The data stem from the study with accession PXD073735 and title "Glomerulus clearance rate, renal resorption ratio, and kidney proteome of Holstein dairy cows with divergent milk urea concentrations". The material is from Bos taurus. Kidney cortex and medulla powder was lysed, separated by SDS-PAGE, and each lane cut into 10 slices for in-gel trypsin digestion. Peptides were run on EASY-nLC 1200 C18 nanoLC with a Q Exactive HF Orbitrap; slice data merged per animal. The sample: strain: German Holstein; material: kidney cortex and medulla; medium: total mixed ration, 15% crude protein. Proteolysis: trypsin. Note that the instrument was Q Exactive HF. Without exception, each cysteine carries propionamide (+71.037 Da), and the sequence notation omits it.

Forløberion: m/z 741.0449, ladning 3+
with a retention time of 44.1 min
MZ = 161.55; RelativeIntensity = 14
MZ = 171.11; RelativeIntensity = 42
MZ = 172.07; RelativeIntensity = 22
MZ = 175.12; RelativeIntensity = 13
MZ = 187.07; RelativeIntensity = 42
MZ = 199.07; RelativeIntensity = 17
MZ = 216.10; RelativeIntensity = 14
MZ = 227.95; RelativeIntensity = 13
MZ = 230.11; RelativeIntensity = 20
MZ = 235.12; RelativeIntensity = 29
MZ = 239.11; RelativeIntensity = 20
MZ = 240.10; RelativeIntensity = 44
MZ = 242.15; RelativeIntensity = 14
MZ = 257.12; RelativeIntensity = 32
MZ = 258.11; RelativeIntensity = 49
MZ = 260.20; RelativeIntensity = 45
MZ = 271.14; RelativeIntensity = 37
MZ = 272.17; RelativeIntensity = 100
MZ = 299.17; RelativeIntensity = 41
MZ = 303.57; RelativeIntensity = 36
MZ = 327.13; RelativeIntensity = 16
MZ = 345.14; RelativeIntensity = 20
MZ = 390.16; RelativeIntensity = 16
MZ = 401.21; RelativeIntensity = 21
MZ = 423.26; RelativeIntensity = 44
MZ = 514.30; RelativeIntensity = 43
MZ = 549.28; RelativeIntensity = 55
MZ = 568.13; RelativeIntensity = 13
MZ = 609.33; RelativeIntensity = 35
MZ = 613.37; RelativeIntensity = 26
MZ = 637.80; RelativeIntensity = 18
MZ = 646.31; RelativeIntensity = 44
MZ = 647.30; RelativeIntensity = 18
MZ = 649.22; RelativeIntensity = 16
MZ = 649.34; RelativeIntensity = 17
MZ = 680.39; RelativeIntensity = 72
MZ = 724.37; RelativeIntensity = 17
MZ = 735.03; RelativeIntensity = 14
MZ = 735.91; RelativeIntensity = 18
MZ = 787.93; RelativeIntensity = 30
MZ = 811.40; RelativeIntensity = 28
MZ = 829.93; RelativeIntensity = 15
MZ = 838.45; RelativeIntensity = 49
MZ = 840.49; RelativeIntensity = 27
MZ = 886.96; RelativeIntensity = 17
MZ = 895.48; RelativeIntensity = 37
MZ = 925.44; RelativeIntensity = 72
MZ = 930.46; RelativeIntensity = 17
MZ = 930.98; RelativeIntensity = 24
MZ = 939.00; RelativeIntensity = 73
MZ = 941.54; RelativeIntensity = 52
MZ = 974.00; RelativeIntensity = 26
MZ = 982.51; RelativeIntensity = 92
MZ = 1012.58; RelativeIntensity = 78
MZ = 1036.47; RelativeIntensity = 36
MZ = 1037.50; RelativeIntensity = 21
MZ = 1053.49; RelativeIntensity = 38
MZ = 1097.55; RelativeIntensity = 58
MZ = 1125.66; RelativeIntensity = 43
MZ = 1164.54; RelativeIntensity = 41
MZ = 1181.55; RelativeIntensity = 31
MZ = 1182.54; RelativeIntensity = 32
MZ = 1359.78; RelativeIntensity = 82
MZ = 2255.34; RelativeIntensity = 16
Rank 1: AGESSNTSQPHLATVQVLEPR
Posterior probability: 99%
Calculated mass: 2220.1135 Da | Error: -0.3 ppm | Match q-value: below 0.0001 | Protein's organism: Bos taurus | Neutral mass: 2220.113 Da
Assignments: y1 (175.12), int GE (187.07), int NT (216.10), a3 (230.11), int PH (235.12), b3-H2O (240.10), b3 (258.11), y2 (272.17), b4-H2O (327.13), b4 (345.14), int SSNT (390.16), y3 (401.21), y4 (514.30), y5 (613.37), y12²⁺ (680.39), parent-H2O³⁺ (735.03), y13-NH3²⁺ (735.91), y14²⁺ (787.93), y15²⁺ (838.45), y7 (840.49), y16-NH3²⁺ (886.96), y16²⁺ (895.48), y17²⁺ (939.00), y8 (941.54), y18-NH3²⁺ (974.00), y18²⁺ (982.51), y9 (1012.58), y10 (1125.66), y12 (1359.78)
Likely interfering peptide: GLQQQNSDWYLK, 2+, precursor 740.36. Ions: b2 (171.11), y2 (260.20), b3 (299.17), y3 (423.26), y5 (724.37), y6 (811.40), y7 (925.44), y9 (1181.55)